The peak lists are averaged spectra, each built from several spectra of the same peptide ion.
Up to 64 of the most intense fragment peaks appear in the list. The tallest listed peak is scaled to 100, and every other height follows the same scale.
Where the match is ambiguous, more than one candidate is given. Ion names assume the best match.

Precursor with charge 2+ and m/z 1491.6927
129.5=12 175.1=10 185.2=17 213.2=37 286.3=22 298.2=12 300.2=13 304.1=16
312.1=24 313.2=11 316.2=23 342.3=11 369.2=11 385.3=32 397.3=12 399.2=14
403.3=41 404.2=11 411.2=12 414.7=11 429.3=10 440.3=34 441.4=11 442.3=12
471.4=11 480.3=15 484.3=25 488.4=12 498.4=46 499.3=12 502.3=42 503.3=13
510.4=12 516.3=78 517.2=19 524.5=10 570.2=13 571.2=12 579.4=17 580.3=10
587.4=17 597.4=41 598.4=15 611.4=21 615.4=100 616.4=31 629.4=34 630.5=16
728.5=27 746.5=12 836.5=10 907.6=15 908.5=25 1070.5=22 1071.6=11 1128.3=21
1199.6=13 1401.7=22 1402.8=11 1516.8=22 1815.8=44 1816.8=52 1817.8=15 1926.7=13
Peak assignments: y7 at 836.5; y8 at 907.6; y9 at 1070.5; y10 at 1199.6; y12 at 1401.7; y13 at 1516.8; y16 at 1815.8; y16^2 at 908.5; y20^2 at 1128.3; b2 at 213.2; b3 at 300.2; b5 at 516.3; b6 at 615.4; b7 at 728.5; b4-H2O at 369.2; b5-H2O at 498.4; b6-H2O at 597.4; a2 at 185.2; a5 at 488.4; a6 at 587.4; b5-H2O+i at 499.3; b5+i at 517.2; b6-H2O+i at 598.4; b6+i at 616.4; y9+i at 1071.6; y12+i at 1402.8; y16+i at 1816.8
Likeliest peptide: VISSEVIPDVQPAMDAMEYAEC[+57.0215]EATVK
Estimated confidence: probable
Calculated monoisotopic mass: 2981.3708 Da | Share of listed intensity explained: 54% | Order taken from the database: V1-I2, S4-E5, P8-Q11, P12-M14, A16-M17, E21-K27

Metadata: The analysed material came from Zea mays. Fragmentation was done with HCD. Fragment m/z values are accurate only to about 0.5.